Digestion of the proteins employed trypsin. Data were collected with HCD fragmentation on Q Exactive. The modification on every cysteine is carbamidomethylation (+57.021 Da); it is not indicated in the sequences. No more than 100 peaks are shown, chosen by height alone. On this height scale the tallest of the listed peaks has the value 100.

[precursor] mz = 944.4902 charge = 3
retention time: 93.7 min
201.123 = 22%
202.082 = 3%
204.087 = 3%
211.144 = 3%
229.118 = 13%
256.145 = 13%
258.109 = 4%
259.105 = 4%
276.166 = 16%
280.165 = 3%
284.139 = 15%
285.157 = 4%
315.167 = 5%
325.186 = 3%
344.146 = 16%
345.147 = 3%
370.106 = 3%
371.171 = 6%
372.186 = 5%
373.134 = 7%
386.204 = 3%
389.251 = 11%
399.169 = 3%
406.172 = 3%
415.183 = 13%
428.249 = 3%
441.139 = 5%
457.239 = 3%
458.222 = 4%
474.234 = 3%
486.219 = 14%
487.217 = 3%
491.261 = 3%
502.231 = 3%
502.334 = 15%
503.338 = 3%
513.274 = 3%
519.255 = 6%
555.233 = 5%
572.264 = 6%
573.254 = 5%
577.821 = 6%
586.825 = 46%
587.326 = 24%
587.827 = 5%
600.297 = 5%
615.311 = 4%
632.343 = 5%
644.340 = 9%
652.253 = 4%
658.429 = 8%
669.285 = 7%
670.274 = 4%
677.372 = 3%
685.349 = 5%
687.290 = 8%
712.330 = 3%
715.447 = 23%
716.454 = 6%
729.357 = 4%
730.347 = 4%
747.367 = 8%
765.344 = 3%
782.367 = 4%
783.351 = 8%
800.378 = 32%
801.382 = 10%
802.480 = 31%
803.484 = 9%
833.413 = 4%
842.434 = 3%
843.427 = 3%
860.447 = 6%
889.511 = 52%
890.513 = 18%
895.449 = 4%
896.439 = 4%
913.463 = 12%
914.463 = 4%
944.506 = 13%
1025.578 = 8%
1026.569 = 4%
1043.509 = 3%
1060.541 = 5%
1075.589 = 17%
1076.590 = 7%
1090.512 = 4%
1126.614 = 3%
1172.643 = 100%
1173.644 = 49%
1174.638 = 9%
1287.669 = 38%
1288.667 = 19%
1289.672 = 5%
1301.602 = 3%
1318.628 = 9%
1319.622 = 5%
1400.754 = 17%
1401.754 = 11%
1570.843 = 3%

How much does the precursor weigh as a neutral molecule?
Neutral mass: 2830.449 Da; formula: (m/z − 1.00728) × 3.

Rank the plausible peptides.
DIDAASNIIFSNGLLDPWSSGGVLITR
P(correct): 99%

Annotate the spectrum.
y2: 276.166
y3: 389.251
y4: 502.334
y6: 658.429
y7: 715.447
y8: 802.480
y9: 889.511
y10: 1075.589
y11: 1172.643
y11++: 586.825
y12: 1287.669
y12++: 644.340
y13: 1400.754
b2: 229.118
b3: 344.146
b4: 415.183
b5: 486.219
b6: 573.254
b7: 687.290
b8: 800.378
b9: 913.463
b10: 1060.541
b13: 1318.628
y11-H2O++: 577.821
b7-H2O: 669.285
b7-NH3: 670.274
b8-H2O: 782.367
b8-NH3: 783.351
b9-H2O: 895.449
b9-NH3: 896.439
b10-NH3: 1043.509
b13-NH3: 1301.602
a2: 201.123
a5: 458.222
int SN: 202.082
int PW-CO: 256.145
int DAA: 258.109
int SNG: 259.105
int PW: 284.139
int NGL: 285.157
int SNI: 315.167
int PWS: 371.171
int SNGL: 372.186
int ASNI: 386.204
int DPW: 399.169
int FSNG: 406.172
int SNII: 428.249
b3 isotope: 345.147
b5 isotope: 487.217
y4 isotope: 503.338
y11++ isotope: 587.326
y11++ 2nd isotope: 587.827
y7 isotope: 716.454
b8 isotope: 801.382
y8 isotope: 803.484
y9 isotope: 890.513
b9 isotope: 914.463
y10 isotope: 1076.590
y11 isotope: 1173.644
y11 2nd isotope: 1174.638
y12 isotope: 1288.667
y12 2nd isotope: 1289.672
b13 isotope: 1319.622
y13 isotope: 1401.754

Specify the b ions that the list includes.
b2, b3, b4, b5, b6, b7, b8, b9, b10 and b13.

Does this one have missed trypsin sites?
No missed sites.

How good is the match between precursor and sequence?
Calculated m/z 944.4907 implies an error of -0.5 ppm.